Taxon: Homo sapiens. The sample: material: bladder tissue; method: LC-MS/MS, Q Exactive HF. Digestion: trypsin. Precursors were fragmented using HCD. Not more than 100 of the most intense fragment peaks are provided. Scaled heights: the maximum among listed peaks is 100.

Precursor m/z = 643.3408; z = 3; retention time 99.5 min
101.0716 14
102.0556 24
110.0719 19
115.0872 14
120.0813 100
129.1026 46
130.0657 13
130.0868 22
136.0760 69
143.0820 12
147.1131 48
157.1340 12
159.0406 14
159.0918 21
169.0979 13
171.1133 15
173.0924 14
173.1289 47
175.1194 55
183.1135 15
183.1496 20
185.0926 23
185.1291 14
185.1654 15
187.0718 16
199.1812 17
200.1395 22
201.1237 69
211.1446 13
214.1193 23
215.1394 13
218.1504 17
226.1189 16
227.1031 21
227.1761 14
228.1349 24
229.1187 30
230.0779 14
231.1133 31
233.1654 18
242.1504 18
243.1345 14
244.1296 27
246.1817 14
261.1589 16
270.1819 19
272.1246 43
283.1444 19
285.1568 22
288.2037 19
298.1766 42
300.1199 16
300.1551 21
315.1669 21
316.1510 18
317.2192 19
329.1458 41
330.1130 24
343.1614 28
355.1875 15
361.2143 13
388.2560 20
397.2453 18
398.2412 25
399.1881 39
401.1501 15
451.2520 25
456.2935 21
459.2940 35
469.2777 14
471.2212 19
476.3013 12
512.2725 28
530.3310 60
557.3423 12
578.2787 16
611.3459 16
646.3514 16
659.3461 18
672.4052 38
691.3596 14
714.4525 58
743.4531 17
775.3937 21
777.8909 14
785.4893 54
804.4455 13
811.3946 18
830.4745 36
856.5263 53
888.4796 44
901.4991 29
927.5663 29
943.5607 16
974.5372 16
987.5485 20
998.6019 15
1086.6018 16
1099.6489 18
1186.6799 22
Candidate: (+43.01)-DIGEGNLSTAAAAALAAAAVK - 0.99
PTMs: carbamylation on the N-terminus; Chemical formula: C81H138N24O30; Calculated monoisotopic mass: 1927.0011 Da; Bonds covered: 16 of 20; Species: Homo sapiens
Matched peaks: {"y6": 530.3310, "y8": 714.4525, "y9": 785.4893, "y10": 856.5263, "y1": 147.1131, "y1-H2O": 129.1026, "b2": 272.1246, "b3": 329.1458, "y5": 459.2940, "y11": 927.5663, "a2": 244.1296, "immonium E": 102.0556, "internal-AAA": 214.1193, "internal-GNL": 285.1568, "y1-NH3": 130.0868, "y14": 1186.6799, "internal-IGE": 300.1551, "internal-NLS": 315.1669, "y4": 388.2560, "y3": 317.2192, "internal-AAV": 242.1504, "y13": 1099.6489, "y12": 998.6019, "y2": 246.1817, "b1": 159.0406}